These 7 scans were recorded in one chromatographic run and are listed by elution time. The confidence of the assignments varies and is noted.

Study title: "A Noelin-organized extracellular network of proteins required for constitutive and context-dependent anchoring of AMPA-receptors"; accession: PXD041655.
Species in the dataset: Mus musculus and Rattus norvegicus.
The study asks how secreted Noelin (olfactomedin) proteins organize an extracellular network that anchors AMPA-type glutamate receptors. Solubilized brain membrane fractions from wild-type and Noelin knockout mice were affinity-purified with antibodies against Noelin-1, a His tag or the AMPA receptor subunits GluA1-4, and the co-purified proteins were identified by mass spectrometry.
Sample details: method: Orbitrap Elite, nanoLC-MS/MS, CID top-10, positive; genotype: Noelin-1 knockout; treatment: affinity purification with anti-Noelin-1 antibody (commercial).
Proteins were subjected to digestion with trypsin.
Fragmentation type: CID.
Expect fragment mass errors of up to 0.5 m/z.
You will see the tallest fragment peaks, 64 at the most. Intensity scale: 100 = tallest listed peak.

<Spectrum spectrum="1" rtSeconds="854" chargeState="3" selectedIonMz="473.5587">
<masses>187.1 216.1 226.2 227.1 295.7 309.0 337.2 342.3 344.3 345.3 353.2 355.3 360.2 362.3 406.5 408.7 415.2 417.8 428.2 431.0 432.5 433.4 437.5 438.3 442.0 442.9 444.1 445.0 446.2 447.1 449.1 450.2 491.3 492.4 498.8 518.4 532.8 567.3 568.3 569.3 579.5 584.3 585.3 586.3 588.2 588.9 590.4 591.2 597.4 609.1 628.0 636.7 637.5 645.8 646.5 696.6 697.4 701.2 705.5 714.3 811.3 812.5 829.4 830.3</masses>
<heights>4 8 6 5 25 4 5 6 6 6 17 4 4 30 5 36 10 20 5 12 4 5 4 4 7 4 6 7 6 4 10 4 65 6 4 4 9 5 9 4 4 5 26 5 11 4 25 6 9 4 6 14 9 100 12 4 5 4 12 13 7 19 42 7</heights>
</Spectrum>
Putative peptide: KPEN(+0.98)DEDVESKK, fairly high, 95%
Ion assignments: 362.3 -> y3 | 491.3 -> y4 | 590.4 -> y5 | 295.7 -> y5++ | 705.5 -> y6 | 353.2 -> y6++ | 417.8 -> y7++ | 532.8 -> y9++ | 597.4 -> y10++ | 645.8 -> y11++ | 431.0 -> y11+++ | 226.2 -> b2 | 355.3 -> b3 | 585.3 -> b5 | 714.3 -> b6 | 829.4 -> b7 | 415.2 -> b7++ | 408.7 -> y7-H2O++ | 588.2 -> y10-H2O++ | 337.2 -> b3-H2O | 568.3 -> b5-NH3 | 811.3 -> b7-H2O | 636.7 -> b11++ or y11-H2O++ | 492.4 -> y4 M+1 | 569.3 -> b5-NH3 M+1 | 586.3 -> b5 M+1 | 591.2 -> y5 M+1 | 830.3 -> b7 M+1

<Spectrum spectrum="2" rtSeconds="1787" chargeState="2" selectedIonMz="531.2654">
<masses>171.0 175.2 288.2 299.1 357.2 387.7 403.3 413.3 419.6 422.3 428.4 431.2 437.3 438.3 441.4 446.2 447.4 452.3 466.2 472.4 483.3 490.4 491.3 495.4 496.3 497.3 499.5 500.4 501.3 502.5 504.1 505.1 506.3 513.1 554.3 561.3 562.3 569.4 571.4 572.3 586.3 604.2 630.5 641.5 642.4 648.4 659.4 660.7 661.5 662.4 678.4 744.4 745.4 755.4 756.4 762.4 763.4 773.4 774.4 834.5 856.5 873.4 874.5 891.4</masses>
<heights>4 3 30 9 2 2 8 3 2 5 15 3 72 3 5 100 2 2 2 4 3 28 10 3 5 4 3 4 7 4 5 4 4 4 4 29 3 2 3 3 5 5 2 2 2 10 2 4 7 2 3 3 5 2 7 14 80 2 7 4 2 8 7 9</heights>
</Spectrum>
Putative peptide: GLQN(+0.98)SASDLR, fairly high, 90% or GLQ(+0.98)NSASDLR, very low, 5%
Positional isomers that this scan does not fully resolve.
Ion assignments for the first candidate: 175.2 -> y1 | 288.2 -> y2 | 403.3 -> y3 | 490.4 -> y4 | 561.3 -> y5 | 648.4 -> y6 | 763.4 -> y7 | 891.4 -> y8 | 446.2 -> y8++ | 299.1 -> b3 | 501.3 -> b5 | 572.3 -> b6 | 659.4 -> b7 | 774.4 -> b8 | 745.4 -> y7-H2O | 873.4 -> y8-H2O | 437.3 -> y8-H2O++ | 483.3 -> b5-H2O | 554.3 -> b6-H2O | 756.4 -> b8-H2O | 491.3 -> y4 M+1 | 562.3 -> y5 M+1

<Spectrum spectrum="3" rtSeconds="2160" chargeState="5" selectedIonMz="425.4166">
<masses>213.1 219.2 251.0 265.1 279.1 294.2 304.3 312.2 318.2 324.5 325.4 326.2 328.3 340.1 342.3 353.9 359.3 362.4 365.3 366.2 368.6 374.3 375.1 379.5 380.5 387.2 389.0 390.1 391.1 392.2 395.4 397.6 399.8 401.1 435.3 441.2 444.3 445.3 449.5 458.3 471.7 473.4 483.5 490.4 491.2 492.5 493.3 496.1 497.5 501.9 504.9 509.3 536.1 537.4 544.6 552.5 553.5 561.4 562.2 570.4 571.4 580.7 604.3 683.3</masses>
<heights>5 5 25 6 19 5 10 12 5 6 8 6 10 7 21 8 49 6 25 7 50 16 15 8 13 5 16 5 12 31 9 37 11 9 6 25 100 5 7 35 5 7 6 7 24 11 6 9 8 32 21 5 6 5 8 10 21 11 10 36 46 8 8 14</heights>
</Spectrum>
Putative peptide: HLKEENEKLN(+0.98)GFLEHER, fairly high, 95%
Ion assignments: 304.3 -> y2 | 441.2 -> y3 | 570.4 -> y4 | 683.3 -> y5 | 342.3 -> y5++ | 444.3 -> y7++ | 501.9 -> y8++ | 458.3 -> y11+++ | 251.0 -> b2 | 504.9 -> b8++ | 561.4 -> b9++ | 491.2 -> b4-NH3

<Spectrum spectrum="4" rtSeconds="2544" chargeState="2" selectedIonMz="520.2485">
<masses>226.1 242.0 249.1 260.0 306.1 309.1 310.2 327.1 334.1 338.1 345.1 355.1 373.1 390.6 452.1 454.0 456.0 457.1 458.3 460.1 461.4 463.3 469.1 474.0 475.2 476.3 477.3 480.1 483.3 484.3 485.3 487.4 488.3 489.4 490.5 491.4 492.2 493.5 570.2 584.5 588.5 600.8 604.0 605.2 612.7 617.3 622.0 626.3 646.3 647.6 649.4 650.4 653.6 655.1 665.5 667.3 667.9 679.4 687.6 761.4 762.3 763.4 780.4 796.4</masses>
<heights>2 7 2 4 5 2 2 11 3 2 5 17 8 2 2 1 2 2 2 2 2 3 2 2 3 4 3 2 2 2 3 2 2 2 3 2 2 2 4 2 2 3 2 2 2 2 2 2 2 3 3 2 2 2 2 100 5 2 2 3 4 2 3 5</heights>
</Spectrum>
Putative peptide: N(+0.98)GSIPTYMR, fairly high, 95%
Ion assignments: 306.1 -> y2 | 570.2 -> y4 | 667.3 -> y5 | 334.1 -> y5++ | 780.4 -> y6 | 260.0 -> b3 | 373.1 -> b4 | 649.4 -> y5-H2O | 762.3 -> y6-H2O | 242.0 -> b3-H2O | 355.1 -> b4-H2O | 345.1 -> a4 | 650.4 -> y5-H2O M+1

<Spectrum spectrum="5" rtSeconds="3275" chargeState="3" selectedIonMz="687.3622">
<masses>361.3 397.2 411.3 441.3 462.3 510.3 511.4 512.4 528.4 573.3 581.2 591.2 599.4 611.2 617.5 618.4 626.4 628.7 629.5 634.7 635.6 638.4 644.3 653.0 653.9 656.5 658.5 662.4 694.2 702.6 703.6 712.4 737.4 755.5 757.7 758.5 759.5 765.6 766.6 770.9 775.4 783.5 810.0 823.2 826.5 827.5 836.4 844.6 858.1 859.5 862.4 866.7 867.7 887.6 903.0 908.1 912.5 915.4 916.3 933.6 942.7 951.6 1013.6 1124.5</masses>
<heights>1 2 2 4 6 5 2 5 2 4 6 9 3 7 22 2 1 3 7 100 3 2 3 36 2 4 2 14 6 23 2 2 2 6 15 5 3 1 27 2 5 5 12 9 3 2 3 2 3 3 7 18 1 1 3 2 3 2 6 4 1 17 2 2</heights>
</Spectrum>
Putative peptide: DIVSLQVAPLHPC(+57.02)QQPTR as its M+1 isotope, low, 55% or DIVSLQVAPLHPC(+57.02)QQ(+0.98)PTR, very low, 15% or DIVSLQVAPLHPC(+57.02)Q(+0.98)QPTR, very low, 15% or none of these, very low, 15%
Ion assignments for the first candidate: 629.5 -> y5 | 512.4 -> y8++ | 617.5 -> y10++ | 653.0 -> y11++ | 702.6 -> y12++ | 766.6 -> y13++ | 823.2 -> y14++ | 866.7 -> y15++ | 656.5 -> b6 | 755.5 -> b7 | 826.5 -> b8 | 462.3 -> b9++ | 757.7 -> y13-H2O++ | 638.4 -> b6-H2O | 737.4 -> b7-H2O | 827.5 -> b8 M+1

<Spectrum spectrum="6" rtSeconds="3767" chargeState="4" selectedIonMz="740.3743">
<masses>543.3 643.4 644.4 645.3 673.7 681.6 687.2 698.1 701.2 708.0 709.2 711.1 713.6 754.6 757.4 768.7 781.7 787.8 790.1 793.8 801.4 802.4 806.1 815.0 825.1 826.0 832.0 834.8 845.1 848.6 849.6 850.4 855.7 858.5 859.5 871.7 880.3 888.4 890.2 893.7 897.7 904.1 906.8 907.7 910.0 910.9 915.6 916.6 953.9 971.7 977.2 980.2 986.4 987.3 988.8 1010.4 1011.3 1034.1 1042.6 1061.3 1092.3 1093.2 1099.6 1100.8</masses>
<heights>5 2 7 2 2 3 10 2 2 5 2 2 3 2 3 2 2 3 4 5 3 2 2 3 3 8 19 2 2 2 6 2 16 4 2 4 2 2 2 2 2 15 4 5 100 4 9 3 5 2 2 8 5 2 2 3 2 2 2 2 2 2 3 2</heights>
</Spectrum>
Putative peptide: VMYAN(+0.98)GMAVSFHSEPHVLAGTITPTIGR as its M+1 isotope, medium, 65% or VM(+15.99)YANGMGVSFHSEPHVLAGTLTPTIGR, very low, 25%
Ion assignments for the first candidate: 543.3 -> y5 | 644.4 -> y6 | 757.4 -> y7 | 858.5 -> y8 | 915.6 -> y9 | 1099.6 -> y11 | 832.0 -> y24+++ | 855.7 -> y25+++ | 910.0 -> y26+++ | 645.3 -> y6 M+1 | 859.5 -> y8 M+1 | 916.6 -> y9 M+1

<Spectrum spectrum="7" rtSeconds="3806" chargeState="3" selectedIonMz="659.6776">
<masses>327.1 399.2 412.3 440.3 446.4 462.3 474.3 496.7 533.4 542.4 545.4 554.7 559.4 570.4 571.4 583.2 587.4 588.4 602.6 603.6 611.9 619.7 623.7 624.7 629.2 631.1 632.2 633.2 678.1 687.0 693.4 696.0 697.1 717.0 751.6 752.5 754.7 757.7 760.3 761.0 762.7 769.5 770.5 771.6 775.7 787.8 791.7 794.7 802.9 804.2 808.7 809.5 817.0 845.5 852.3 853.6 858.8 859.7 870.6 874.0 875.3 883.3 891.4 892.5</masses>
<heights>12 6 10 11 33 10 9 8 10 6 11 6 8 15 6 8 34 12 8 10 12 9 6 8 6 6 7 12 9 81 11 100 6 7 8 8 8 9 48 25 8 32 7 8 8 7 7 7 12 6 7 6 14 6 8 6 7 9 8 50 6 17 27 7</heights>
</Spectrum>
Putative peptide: unknown